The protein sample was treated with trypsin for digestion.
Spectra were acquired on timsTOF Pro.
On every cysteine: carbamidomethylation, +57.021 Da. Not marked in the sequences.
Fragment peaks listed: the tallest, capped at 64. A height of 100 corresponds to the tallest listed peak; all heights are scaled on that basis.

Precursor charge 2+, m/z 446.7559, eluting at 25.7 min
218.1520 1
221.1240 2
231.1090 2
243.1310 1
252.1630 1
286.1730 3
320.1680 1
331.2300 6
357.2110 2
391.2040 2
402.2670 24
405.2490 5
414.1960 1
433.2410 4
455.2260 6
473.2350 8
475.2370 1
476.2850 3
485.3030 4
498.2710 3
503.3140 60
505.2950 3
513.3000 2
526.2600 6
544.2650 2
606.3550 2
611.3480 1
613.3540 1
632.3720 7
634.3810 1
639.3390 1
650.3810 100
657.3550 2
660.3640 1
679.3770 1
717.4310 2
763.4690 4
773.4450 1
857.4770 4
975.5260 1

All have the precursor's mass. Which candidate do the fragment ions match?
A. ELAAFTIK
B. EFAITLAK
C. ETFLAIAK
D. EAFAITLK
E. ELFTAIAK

Choice E (ELFTAIAK).

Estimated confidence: secure
What each peak is:
218.15,y2
243.13,b2
252.16,y5(2+)
286.17,int TAI
331.23,y3
357.21,int TAIA
402.27,y4
433.24,int LFTA
473.24,b4-H2O
485.30,y5-H2O
503.31,y5
544.27,b5-H2O
632.37,y6-H2O
650.38,y6
657.36,b6-H2O
763.47,y7